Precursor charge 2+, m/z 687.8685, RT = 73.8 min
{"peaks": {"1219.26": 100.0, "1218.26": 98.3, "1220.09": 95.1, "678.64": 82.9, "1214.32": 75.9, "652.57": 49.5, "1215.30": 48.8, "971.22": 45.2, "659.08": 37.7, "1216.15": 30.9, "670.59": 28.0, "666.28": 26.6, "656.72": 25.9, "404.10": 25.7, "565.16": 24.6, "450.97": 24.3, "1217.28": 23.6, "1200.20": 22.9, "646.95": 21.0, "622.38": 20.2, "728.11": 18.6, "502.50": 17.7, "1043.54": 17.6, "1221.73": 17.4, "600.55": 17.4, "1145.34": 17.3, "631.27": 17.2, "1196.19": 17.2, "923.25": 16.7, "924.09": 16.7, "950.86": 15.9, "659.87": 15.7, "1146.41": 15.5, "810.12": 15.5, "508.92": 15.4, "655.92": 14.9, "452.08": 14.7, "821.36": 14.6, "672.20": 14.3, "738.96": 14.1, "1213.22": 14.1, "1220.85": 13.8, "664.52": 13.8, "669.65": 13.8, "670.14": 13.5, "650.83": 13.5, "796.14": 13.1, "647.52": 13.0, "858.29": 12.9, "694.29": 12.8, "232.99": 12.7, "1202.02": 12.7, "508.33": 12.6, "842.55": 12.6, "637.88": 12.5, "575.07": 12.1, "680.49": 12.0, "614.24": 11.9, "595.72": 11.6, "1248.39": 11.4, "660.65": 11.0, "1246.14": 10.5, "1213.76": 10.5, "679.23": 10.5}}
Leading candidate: (tmtpro)-FIYNEQTR
P(correct): 70%
Neutral mass: 1373.722 Da
Fragment assignments:
| m/z | ion |
|---|---|
| 404.10 | y3 |
| 565.16 | b2 |
| 646.95 | y5 |
| 678.64 | prec-H2O^2 |
| 728.11 | b3 |
| 810.12 | y6 |
| 923.25 | y7 |
| 971.22 | b5 |
| 1200.20 | b7 |

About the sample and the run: The sample under study is from Bacillus phage SPO1. Infected lysate plus ligand (200 µM) heated 48–58 °C; soluble fraction reduced, alkylated, precipitated, trypsin/LysC digested, TMTpro 16-plex labelled, pooled, high-pH fractionated (6); Orbitrap Eclipse with FAIMS, 180-min nanoLC, SPS-MS3 quantification. Sample details: material: phage-infected cell lysate; extract: soluble protein after heat treatment (PISA); multiplexed conditions: buffer control, 3′3′-cGAMP 200 µM, 3′3′-cGG 200 µM; heat gradient 48–58 °C. The enzyme used for digestion was trypsin. How were the spectra acquired? On Orbitrap Eclipse, using CID. Fragment masses are of low resolution, good to about 0.5 m/z.